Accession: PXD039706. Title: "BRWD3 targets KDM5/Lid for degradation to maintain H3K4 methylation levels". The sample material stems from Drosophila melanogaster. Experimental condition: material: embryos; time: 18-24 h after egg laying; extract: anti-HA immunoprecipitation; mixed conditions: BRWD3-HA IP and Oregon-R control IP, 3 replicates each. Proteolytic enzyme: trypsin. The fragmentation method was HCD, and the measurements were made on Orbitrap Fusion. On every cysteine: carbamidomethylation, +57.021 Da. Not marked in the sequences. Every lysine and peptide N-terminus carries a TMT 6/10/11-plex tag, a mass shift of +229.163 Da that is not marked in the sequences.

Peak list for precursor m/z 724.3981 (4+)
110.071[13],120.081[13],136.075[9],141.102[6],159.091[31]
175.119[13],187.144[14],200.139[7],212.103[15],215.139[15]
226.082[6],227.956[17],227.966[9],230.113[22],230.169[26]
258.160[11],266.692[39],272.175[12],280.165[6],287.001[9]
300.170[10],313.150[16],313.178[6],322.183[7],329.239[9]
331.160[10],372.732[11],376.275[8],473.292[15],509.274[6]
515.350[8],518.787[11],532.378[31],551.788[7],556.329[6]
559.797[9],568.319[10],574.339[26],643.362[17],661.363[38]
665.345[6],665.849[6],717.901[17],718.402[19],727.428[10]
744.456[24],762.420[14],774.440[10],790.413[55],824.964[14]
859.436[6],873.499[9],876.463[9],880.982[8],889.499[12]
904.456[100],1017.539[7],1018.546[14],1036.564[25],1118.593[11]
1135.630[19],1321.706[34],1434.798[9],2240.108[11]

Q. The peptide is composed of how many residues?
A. 21 amino acid residues.

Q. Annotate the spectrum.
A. 175.119 [y1 +R], 532.378 [y2 +K], 266.692 [y2^2+], 744.456 [y4 +PD], 372.732 [y4^2+], 873.499 [y5 +E], 1036.564 [y6 +Y], 518.787 [y6^2+], 1135.630 [y7 +V], 568.319 [y7^2+], 1321.706 [y8 +W], 1434.798 [y9 +L], 717.901 [y9^2+], 774.440 [y10^2+ +I], 824.964 [y11^2+ +T], 329.239 [b1 +V], 473.292 [b3 +GS], 574.339 [b4 +T], 790.413 [b6 +SE], 904.456 [b7 +N], 1017.539 [b8 +I], 1118.593 [b9 +T], 515.350 [y2-NH3], 727.428 [y4-NH3], 1018.546 [y6-H2O], 556.329 [b4-H2O], 643.362 [b5-H2O], 762.420 [a6], 876.463 [a7], 187.144 [int(IT-CO)], 212.103 [int(TQ-H2O)], 215.139 [int(IT)], 230.113 [int(TQ)], 272.175 [int(LW-CO)], 300.170 [int(LW)], 313.150 [int(TQT-H2O)], 331.160 [int(TQT)], 136.075 [Imm-Y], 159.091 [Imm-W], 230.169 [tag ion], 718.402 [y9^2+ iso1]

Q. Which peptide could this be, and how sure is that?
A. VGSTSENITQTILWVYEPDKR (near certain)

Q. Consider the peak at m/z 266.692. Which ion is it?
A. Peak at m/z 266.692, assigned y2^2+: the last 2 residues (KR), charge 2+.